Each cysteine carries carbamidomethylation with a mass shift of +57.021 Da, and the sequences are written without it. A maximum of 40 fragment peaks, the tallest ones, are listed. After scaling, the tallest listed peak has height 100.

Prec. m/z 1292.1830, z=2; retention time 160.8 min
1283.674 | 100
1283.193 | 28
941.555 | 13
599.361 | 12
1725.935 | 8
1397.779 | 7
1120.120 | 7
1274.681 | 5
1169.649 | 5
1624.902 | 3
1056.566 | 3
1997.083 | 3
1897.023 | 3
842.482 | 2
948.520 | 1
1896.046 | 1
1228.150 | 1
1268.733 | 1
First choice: QTDELTGLTNIEVLDVKDRPAAGK (99%)
Elemental formula: C110H187N31O40
Calculated monoisotopic mass: 2582.3552 Da
Precursor mass error: -1.4 ppm
Matched intensity: 96%
Cleavages seen: 13 of 23
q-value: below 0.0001
From protein: DNA-directed RNA polymerase subunit beta' (rpoC, Q88QP1)
Species: Pseudomonas putida
Precursor neutral mass: 2582.351 Da
Residues whose order the peaks leave open: T2-D3, E4-L5, G7-L8, N10-I11, K17-D18, R19-K24
Assignments:
* 599.361 = y6
* 842.482 = y8
* 941.555 = y9
* 1056.566 = y10
* 1169.649 = y11
* 1268.733 = y12
* 1397.779 = y13
* 1624.902 = y15
* 1725.935 = y16
* 1896.046 = y18
* 948.520 = y18++
* 1997.083 = y19
* 1120.120 = y21++
* 1228.150 = y23++
* 1283.193 = parent-H2O++
* 1283.674 = parent-NH3++

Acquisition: Biological source: Pseudomonas putida KT2440. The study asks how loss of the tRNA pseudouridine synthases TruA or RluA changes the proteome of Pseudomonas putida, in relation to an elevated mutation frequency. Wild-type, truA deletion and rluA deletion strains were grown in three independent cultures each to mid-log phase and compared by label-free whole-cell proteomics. Conditions of this sample: strain: PaW85 (KT2440 isogenic); material: whole cells; genotype: truA deletion; medium: M9 glucose + casamino acids; time: mid-log phase. The peptides result from digestion with trypsin. The instrument used was LTQ Orbitrap XL.